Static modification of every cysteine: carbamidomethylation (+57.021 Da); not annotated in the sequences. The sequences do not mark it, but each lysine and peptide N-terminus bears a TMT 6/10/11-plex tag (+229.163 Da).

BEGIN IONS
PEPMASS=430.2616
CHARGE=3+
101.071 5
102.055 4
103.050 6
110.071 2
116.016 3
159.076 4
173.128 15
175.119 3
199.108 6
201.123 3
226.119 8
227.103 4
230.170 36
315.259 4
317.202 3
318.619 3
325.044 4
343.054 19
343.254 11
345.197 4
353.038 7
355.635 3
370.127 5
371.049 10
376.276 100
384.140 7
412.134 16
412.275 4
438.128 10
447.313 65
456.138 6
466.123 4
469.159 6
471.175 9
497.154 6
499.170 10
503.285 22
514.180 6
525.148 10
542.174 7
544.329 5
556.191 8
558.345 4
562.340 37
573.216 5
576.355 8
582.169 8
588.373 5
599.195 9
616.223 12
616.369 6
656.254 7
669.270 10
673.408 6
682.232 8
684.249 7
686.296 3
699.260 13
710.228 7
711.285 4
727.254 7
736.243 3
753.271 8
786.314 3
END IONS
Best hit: ICLPEAK (medium) / LCIPEAK (very low)
I/L variants: identical fragment masses.
Neutral mass: 1287.763 Da
Peak assignments (first sequence): y1 (376.276), y2 (447.313), y3 (576.355), y4 (673.408), b1 (343.254), b2 (503.285), b3 (616.369), y3-H2O (558.345), a1 (315.259), a3 (588.373), Imm-E (102.055), tag ion (230.170)

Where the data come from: The sample originates from Homo sapiens. Recorded for this sample: material: esophageal biopsy; multiplexed: Barrett's esophagus, paired adjacent normal and non-Barrett's control biopsies. Proteins were digested with trypsin. The experiment used Q Exactive HF-X as its mass spectrometer. The peak lists were processed by MaxQuant, which moves fragments of known charge to their 1+ m/z.